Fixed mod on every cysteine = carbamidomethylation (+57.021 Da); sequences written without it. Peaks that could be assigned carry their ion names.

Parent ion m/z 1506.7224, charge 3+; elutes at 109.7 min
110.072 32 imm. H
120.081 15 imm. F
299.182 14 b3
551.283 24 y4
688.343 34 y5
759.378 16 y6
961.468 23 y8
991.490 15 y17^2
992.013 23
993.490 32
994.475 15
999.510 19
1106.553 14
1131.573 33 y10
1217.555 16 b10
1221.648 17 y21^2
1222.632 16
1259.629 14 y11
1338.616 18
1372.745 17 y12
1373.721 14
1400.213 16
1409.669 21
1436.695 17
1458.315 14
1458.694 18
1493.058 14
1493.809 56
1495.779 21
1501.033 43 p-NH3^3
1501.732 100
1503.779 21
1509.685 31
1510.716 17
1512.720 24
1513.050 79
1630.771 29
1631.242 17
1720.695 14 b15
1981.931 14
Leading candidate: RAAPFNNWMEGAMEDLQDTFIVHTIEEIQGLTTAHEQFK
Confidence: 90%
PTMs: none
Molecular formula: C200H301N53O63S2
Backbone bonds with an ion: 12 of 38
From protein: Alpha-actinin-1 (ACTN1, P12814)
Protein positions: 517-555
Residues whose order the peaks leave open: R1-A3, P4-E10, G11-D15, L16-D18, T19-V22, H23-E27, G30-L31, E36-K39

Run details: Species of origin: Homo sapiens. Experimental condition: material: cultured cells; method: SILAC triplex (light, medium, heavy), Q Exactive HCD DDA; mixed cell types: embryonic stem cells, embryonic stem cell-derived MSC, bone marrow-derived MSC; extract: nuclear protein fraction; fraction: 2. Cleavage enzyme: trypsin. The data were collected using HCD fragmentation.